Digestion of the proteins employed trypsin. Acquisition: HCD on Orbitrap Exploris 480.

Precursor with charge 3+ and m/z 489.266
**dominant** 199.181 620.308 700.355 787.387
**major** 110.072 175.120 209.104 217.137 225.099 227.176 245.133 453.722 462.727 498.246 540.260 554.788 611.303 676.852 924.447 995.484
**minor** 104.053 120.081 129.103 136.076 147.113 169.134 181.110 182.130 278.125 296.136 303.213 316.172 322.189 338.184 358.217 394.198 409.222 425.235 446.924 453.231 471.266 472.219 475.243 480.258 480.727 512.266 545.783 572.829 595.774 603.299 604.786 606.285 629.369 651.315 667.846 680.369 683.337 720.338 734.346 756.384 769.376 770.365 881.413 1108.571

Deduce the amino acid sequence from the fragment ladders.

The precursor appears at m/z 489.266 with charge 3+; its neutral mass is 1464.776 Da.

y ions in order from the C-terminus, measured from water plus a proton (19.018):
y1 175.120: +156.102 = R
y2 338.184: +163.064 = Y
y3 475.243: +137.059 = H
y4 603.299: +128.056 = Q
y5 700.355: +97.056 = P
y6 787.387: +87.032 = S
y7 924.447: +137.060 = H
y8 995.484: +71.037 = A
y9 1108.571: +113.087 = L/I
The gap from the last y ion to the whole peptide (MH+) is 357.21, which corresponds to a gap, not read here

b ladder, starting at 1.007 for a proton, read from the N-terminus:
b2 227.176: +226.169 = tentatively L/I + L/I
b3 358.217: +131.041 = M

From these steps alone: <gap 226.169>MLAHSPQHYR. Any L could be I.

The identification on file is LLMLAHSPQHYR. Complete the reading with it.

LL accounts for the 226.169 gap (calc. 226.168).
The whole peptide comes to 1464.766 Da, against 1464.776 measured.

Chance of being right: 99%
Marked peaks:
175.12,y1
338.18,y2
475.24,y3
603.30,y4
700.36,y5
787.39,y6
394.20,y6 2+
924.45,y7
462.73,y7 2+
995.48,y8
498.25,y8 2+
1108.57,y9
554.79,y9 2+
620.31,y10 2+
676.85,y11 2+
227.18,b2
358.22,b3
769.38,y6-H2O
770.37,y6-NH3
453.72,y7-H2O 2+
545.78,y9-H2O 2+
611.30,y10-H2O 2+
667.85,y11-H2O 2+
199.18,a2
181.11,AH-CO internal
209.10,AH internal
217.14,LM-CO internal
225.10,HS internal
245.13,LM internal
278.13,AHS-H2O internal
296.14,AHS internal
316.17,MLA internal
322.19,LAH internal
409.22,LAHS internal
453.23,MLAH internal
104.05,immonium M
110.07,immonium H
136.08,immonium Y